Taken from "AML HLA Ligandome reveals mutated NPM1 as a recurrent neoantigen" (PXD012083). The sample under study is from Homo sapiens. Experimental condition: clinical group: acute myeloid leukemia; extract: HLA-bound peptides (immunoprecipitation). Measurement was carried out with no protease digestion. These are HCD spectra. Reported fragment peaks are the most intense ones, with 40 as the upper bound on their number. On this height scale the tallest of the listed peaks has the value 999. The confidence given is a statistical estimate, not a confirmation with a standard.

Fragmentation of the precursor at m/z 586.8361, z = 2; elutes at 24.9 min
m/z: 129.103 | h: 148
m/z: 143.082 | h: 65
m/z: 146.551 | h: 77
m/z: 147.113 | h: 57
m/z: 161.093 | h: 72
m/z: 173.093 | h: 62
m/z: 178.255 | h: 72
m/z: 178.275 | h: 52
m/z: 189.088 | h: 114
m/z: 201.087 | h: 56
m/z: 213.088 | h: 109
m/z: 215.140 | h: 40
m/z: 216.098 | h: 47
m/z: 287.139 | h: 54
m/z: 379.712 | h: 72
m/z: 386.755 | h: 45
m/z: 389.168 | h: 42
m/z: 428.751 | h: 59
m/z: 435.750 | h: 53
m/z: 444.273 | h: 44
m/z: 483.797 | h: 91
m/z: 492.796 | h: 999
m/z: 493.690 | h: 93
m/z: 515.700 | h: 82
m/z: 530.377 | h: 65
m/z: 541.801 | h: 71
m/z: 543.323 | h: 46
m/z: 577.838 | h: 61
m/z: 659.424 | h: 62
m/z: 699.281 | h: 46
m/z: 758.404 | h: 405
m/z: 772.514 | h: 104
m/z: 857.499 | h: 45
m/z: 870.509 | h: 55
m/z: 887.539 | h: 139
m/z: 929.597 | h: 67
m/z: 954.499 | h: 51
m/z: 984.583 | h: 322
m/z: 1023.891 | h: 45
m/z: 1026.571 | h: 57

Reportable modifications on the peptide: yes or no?
No modifications to list.

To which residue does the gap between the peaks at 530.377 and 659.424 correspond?
Difference 129.047, in line with glutamate (E) (residue mass 129.043).

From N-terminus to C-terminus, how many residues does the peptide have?
The peptide is 10 residues long.

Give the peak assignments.
y8^2 492.80; y8 984.58; y1-H2O 129.10; y7 887.54; b2 189.09; internal PD 213.09; y6 772.51; y8-H2O^2 483.80; a2 161.09; y4 530.38; y5 659.42; precursor-H2O^2 577.84; y1 147.11; b9 1026.57; y7-NH3 870.51; y7-NH3^2 435.75; y9^2 543.32; y6^2 386.76; y7^2 444.27

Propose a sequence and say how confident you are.
STPDLEVRKK
Assignment confidence: 99%

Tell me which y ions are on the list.
y1, y4, y5, y6, y7, y8 and y9.

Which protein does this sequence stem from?
Coatomer subunit beta (COPB1, P53618), residues 330 to 339.